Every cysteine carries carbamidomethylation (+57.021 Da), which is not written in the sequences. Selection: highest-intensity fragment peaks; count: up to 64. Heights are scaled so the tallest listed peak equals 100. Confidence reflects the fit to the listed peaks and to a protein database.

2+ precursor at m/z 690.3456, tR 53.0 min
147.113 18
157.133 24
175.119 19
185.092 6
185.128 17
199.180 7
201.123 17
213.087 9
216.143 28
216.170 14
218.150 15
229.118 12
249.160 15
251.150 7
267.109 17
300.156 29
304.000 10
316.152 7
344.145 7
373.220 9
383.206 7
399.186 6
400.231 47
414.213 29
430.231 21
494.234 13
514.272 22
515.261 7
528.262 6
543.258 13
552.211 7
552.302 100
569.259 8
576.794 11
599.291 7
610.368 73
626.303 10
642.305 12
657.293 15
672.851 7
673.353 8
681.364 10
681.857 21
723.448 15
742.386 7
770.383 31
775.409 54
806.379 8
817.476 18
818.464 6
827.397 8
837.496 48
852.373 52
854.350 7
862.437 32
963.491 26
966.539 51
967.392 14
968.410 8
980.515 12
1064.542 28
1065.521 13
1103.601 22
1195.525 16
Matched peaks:
| m/z | ion |
|---|---|
| 175.119 | y1 +R |
| 373.220 | y3 +PT |
| 775.409 | y7 |
| 862.437 | y8 +S |
| 963.491 | y9 +T |
| 1064.542 | y10 +T |
| 316.152 | b3 +SDI |
| 399.186 | b4-H2O |
Candidate sequences:
* SDITTSPFSAPTR (90%)
Mods: none
Elemental formula: C59H94N16O22
Theoretical neutral mass: 1378.6729 Da
Mass error: +2.7 ppm
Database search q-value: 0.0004
From protein: PH-interacting protein (PHIP, F1MPF7)
Protein positions: 1452-1464
Stretches of unproven order: S1-I3, P7-A10, P11-T12

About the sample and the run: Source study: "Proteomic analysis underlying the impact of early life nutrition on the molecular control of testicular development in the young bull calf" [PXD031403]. Species of origin: Bos taurus. Sample details: material: testes parenchyma. Cleavage enzyme: trypsin. The instrument in this experiment was Q Exactive; ions were fragmented by HCD.